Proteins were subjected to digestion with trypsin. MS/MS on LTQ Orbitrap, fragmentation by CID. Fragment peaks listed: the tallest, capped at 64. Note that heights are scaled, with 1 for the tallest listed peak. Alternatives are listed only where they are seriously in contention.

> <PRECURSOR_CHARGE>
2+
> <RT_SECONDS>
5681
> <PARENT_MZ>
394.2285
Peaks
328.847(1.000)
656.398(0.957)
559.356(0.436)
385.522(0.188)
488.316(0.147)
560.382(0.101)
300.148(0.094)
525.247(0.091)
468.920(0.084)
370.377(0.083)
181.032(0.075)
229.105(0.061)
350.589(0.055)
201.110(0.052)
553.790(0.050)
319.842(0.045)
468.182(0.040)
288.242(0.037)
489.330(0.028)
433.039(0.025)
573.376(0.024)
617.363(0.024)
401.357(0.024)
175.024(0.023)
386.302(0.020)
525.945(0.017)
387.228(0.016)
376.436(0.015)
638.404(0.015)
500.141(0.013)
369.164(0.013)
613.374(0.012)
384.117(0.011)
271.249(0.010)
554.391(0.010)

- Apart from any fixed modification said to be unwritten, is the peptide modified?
  None to report.

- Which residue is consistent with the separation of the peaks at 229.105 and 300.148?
  The two peaks differ by 71.043; this matches alanine (A), residue mass 71.037.

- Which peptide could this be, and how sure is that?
  #1 MPASLIR [highly likely, 95%]

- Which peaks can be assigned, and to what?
  656.398 = y6, 559.356 = y5, 488.316 = y4, 300.148 = b3, 229.105 = b2, 201.110 = a2, 638.404 = y6-H2O, 369.164 = b4-H2O